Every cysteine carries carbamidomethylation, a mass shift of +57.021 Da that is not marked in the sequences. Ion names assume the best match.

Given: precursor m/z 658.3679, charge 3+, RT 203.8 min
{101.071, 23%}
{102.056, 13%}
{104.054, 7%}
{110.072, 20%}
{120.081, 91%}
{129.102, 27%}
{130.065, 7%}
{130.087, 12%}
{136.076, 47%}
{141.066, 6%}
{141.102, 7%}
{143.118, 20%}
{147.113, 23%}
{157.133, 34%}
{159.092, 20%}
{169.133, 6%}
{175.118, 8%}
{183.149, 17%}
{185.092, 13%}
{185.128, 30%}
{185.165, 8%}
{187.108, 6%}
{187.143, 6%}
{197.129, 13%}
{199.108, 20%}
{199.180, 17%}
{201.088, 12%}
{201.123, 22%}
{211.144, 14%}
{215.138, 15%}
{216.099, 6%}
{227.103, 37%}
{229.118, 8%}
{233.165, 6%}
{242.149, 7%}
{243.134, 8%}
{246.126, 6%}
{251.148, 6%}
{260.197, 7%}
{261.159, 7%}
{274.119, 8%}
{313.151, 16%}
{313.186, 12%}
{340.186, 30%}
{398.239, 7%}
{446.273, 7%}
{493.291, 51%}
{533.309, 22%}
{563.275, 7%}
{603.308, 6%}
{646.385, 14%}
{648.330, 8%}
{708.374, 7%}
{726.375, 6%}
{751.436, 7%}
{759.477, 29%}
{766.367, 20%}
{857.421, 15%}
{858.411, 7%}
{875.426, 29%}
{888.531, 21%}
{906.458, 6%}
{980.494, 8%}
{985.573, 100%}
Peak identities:
147.113	y1
260.197	y2
446.273	y3
533.309	y4
646.385	y5
759.477	y6
888.531	y7
985.573	y8
493.291	y8++
185.128	b2
313.186	b3
563.275	b5
875.426	b9
129.102	y1-H2O
130.087	y1-NH3
857.421	b9-H2O
858.411	b9-NH3
157.133	a2
183.149	int IP-CO
185.092	int SP
199.108	int PE-CO
201.123	int LS
211.144	int IP
215.138	int EL-CO
216.099	int SAG
227.103	int PE
242.149	int LQ
243.134	int EL
246.126	int SW-CO
274.119	int SW
313.151	int PSAG
340.186	int IPE
101.071	imm(Q)
102.056	imm(E)
136.076	imm(Y)
159.092	imm(W)
Assignment: ALQYSPSAGIPELLSWLK (high)
Mods: none; Calculated monoisotopic mass: 1972.0670 Da; Precursor mass error: +7.5 ppm; Matched intensity: 69%; Source protein: Kynurenine/alpha-aminoadipate aminotransferase, mitochondrial (AADAT, Q8N5Z0); Location: 71-88; Stretches of unproven order: A1-L2, Y4-S5, P6-G9

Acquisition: Organism(s): Homo sapiens. The proteins were cleaved with trypsin. Precursors were fragmented using HCD.